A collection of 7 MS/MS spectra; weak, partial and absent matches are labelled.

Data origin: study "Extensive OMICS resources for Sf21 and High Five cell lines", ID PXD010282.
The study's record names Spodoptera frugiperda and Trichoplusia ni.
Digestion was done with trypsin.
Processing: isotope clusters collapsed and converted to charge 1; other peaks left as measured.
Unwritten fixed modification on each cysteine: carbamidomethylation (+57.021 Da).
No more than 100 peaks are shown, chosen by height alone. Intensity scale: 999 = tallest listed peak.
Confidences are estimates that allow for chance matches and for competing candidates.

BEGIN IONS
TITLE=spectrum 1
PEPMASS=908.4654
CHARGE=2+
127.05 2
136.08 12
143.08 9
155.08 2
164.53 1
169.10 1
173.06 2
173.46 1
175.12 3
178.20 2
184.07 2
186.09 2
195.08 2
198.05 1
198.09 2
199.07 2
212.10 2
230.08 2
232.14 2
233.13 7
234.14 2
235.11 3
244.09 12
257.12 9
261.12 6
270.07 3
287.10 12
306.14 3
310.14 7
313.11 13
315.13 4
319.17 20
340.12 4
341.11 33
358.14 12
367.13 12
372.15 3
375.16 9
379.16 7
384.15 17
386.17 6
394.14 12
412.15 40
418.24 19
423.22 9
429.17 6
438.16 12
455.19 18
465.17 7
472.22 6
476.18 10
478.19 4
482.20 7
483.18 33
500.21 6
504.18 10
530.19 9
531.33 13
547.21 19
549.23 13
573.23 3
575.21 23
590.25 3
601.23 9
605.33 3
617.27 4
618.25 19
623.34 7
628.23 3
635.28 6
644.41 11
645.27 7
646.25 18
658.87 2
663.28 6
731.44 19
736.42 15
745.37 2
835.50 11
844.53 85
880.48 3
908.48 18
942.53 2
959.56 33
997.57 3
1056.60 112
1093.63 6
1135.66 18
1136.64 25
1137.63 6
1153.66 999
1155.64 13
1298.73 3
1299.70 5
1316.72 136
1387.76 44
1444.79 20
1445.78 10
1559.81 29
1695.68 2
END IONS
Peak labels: [(175.12, "y1 +R"), (232.14, "y2 +G"), (319.17, "y3 +S"), (418.24, "y4 +V"), (531.33, "y5 +I"), (644.41, "y6 +L"), (731.44, "y7 +S"), (844.53, "y8 +L"), (959.56, "y9 +D"), (1056.60, "y10 +P"), (1153.66, "y11 +P"), (1316.72, "y12 +Y"), (658.87, "y12^2"), (1387.76, "y13 +A"), (1444.79, "y14 +G"), (1559.81, "y15 +N[Deamidated]"), (143.08, "b2 +AA"), (257.12, "b3 +N"), (372.15, "b4 +N[Deamidated]"), (429.17, "b5 +G"), (500.21, "b6 +A"), (663.28, "b7 +Y"), (942.53, "y9-NH3"), (1135.66, "y11-H2O"), (1299.70, "y12-NH3"), (412.15, "b5-NH3"), (482.20, "b6-H2O"), (483.18, "b6-NH3"), (645.27, "b7-H2O"), (646.25, "b7-NH3"), (472.22, "a6"), (635.28, "a7"), (173.06, "int. N[Deamidated]G"), (186.09, "int. AN"), (230.08, "int. NN[Deamidated]"), (233.13, "int. YP-CO"), (235.11, "int. AY"), (244.09, "int. N[Deamidated]GA"), (261.12, "int. YP"), (287.10, "int. NN[Deamidated]G"), (310.14, "int. PPD"), (358.14, "int. ANN[Deamidated]G"), (423.22, "int. PPDL"), (623.34, "int. PPDLSL"), (136.08, "Imm-Y")]
Call: AANN[Deamidated]GAYPPDLSLIVSGR
P(correct): 0.90
Alternatives: AAN[Deamidated]NGAYPPDLSLIVSGR - 0.05
Formula: C79H126N22O27
Precursor error: -0.0 ppm
Bond coverage: 16 of 17
Protein match: Cytochrome c1, heme protein, mitochondrial (LOC113498160, A0A7E5VZW6)
Protein's organism: Trichoplusia ni

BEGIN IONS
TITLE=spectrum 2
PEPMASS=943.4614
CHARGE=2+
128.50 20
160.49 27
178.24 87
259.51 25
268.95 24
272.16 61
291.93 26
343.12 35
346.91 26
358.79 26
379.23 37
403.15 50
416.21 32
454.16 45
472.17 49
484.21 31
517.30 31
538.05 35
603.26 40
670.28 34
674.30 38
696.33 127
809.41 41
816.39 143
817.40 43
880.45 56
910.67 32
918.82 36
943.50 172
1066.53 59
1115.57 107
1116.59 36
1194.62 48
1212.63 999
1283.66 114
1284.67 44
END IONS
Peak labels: [(517.30, "y5"), (1115.57, "y10"), (1212.63, "y11 +P"), (1283.66, "y12 +A"), (603.26, "b6"), (674.30, "b7 +A"), (816.39, "y7-H2O"), (1194.62, "y11-H2O"), (472.17, "b5-H2O"), (272.16, "int. TGL"), (379.23, "int. LAPP"), (696.33, "int. PPALW[Oxidation]D")]
Call: ESDTGLAPPALW[Oxidation]DLAADK
P(correct): 0.35
Alternatives: other - 0.65

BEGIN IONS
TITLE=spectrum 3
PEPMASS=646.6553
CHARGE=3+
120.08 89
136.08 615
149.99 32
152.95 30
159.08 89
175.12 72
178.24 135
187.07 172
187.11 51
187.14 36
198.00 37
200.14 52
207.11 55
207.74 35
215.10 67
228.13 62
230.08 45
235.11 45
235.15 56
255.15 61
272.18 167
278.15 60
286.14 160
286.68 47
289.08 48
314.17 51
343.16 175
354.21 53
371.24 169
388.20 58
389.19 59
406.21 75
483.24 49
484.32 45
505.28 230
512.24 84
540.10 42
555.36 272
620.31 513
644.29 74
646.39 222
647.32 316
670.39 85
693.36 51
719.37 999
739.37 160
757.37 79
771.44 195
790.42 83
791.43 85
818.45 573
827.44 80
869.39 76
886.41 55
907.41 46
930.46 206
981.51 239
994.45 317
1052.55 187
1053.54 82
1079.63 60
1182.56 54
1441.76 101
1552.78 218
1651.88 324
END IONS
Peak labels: [(278.15, "y2 +MK"), (406.21, "y3 +Q"), (505.28, "y4 +V"), (620.31, "y5 +D"), (719.37, "y6 +V"), (818.45, "y7 +V"), (981.51, "y8 +Y"), (1052.55, "y9 +A"), (644.29, "b6"), (757.37, "b7 +L"), (886.41, "b8 +E"), (388.20, "y3-H2O"), (389.19, "y3-NH3"), (512.24, "b5-H2O"), (739.37, "b7-H2O"), (869.39, "b8-NH3"), (187.11, "int. VD-CO"), (207.11, "int. AY-CO"), (215.10, "int. VD"), (228.13, "int. NL"), (230.08, "int. N[Deamidated]N"), (235.11, "int. AY"), (314.17, "int. LEA"), (343.16, "int. LN[Deamidated]N"), (136.08, "Imm-Y")]
Call: ETALN[Deamidated]NLEAYVVDVQMK
P(correct): 0.70
Alternatives: ETALNN[Deamidated]LEAYVVDVQMK - 0.20

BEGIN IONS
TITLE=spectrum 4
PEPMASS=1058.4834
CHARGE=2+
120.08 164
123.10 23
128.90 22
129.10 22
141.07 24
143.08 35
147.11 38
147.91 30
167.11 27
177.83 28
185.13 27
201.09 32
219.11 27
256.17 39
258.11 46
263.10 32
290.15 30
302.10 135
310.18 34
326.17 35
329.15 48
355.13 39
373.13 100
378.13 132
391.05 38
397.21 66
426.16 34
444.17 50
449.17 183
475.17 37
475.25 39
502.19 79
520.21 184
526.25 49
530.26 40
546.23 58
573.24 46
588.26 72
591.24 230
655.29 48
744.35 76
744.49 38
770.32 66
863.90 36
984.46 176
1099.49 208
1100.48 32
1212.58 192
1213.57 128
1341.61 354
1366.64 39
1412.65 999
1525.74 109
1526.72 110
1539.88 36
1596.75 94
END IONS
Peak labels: [(147.11, "y1 +K"), (310.18, "y2 +Y"), (397.21, "y3 +S"), (526.25, "y4 +E"), (655.29, "y5 +E"), (770.32, "y6 +S[Formyl]"), (984.46, "y8 +TL"), (1099.49, "y9 +D"), (1212.58, "y10 +L"), (1341.61, "y11 +E"), (1412.65, "y12 +A"), (1525.74, "y13 +I"), (1596.75, "y14 +A"), (143.08, "b2 +AA"), (290.15, "b3 +F"), (520.21, "b5 +DD"), (591.24, "b6 +A"), (129.10, "y1-H2O"), (502.19, "b5-H2O"), (573.24, "b6-H2O"), (201.09, "int. AE"), (219.11, "int. AF"), (256.17, "int. AIA"), (263.10, "int. FD"), (302.10, "int. DDA"), (378.13, "int. FDD"), (449.17, "int. AFDD"), (120.08, "Imm-F")]
Call: AAFDDAIAELDTLS[Formyl]EESYK
P(correct): 0.90
Formula: C92H138N20O37
Precursor error: -0.4 ppm
Bond coverage: 15 of 18

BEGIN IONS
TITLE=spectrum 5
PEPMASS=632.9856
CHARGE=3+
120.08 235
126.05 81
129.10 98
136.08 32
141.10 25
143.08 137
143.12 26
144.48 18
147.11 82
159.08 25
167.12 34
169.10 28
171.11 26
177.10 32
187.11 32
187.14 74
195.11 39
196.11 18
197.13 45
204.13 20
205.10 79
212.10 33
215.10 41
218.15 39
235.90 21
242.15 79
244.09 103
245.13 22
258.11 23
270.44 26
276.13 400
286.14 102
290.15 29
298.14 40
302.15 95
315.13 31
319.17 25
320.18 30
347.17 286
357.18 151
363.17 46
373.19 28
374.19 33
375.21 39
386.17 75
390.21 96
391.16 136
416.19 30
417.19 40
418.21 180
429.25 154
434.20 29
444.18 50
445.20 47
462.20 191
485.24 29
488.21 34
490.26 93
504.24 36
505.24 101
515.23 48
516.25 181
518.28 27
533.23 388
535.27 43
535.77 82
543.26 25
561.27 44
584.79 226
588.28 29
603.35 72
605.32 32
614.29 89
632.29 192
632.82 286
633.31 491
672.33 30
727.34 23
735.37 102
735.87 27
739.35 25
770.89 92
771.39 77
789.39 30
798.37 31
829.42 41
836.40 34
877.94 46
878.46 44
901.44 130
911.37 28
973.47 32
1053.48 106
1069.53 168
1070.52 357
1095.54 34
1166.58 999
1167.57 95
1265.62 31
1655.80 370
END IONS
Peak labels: [(147.11, "y1 +K"), (204.13, "y2 +G"), (490.26, "y5 +GQT"), (603.35, "y6 +I"), (1095.54, "y10"), (1166.58, "y11 +A"), (735.37, "y14^2 +GFV"), (770.89, "y15^2 +A"), (1655.80, "y16 +D"), (877.94, "y17^2 +V"), (143.08, "b2 +AA"), (242.15, "b3 +V"), (357.18, "b4 +D"), (485.24, "b6 +AG"), (1053.48, "b11"), (129.10, "y1-H2O"), (187.11, "y2-NH3"), (614.29, "b7-H2O"), (244.09, "int. DAG"), (276.13, "int. AGF"), (286.14, "int. AVD"), (391.16, "int. DAGF"), (120.08, "Imm-F"), (735.87, "y14^2 M+1"), (771.39, "y15^2 M+1")]
Call: AAVDAGFVANDLQIGQTGK plus a sodium ion in place of a proton (+21.982 Da), site not determined
P(correct): 0.90

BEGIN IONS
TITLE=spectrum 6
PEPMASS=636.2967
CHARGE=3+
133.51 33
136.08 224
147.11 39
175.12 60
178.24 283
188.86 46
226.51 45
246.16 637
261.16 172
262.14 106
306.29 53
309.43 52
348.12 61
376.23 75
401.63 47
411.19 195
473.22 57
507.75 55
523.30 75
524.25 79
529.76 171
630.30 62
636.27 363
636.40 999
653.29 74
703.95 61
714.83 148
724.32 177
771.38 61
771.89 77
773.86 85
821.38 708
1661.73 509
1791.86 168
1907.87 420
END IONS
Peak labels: [(175.12, "y1 +R"), (246.16, "y2 +A"), (524.25, "y4 +YD"), (653.29, "y5 +E"), (724.32, "y6 +A"), (821.38, "y7 +P"), (411.19, "y7^2"), (714.83, "y12^2"), (771.38, "y13^2 +L"), (1791.86, "y15 +SY"), (1661.73, "b14"), (348.12, "b3-H2O"), (630.30, "precursor-H2O^3"), (136.08, "Imm-Y"), (771.89, "y13^2 M+1")]
Call: DSYLILETLPAEYDAR + a calcium ion in place of two protons (+37.947 Da) (site open)
P(correct): 0.90

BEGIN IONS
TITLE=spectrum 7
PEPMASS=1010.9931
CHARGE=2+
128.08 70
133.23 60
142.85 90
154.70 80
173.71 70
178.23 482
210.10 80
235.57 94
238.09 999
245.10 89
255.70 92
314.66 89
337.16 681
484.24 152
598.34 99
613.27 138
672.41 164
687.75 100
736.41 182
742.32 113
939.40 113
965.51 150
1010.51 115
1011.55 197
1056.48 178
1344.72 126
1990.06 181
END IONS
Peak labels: [(736.41, "y6"), (965.51, "y9 +AGT"), (238.09, "b2 +[Carbamyl]-GH"), (337.16, "b3 +V"), (484.24, "b4 +F"), (613.27, "b5 +E"), (742.32, "b6 +E"), (1056.48, "b9 +SQV"), (672.41, "y6-CH4SO"), (1344.72, "y13-CH4SO"), (939.40, "b8-H2O"), (210.10, "a2"), (245.10, "int. PM[Oxidation]")]
Call: [Carbamyl]-GHVFEESQVAGTPM[Oxidation]FVVK
P(correct): 0.35
Alternatives: other - 0.65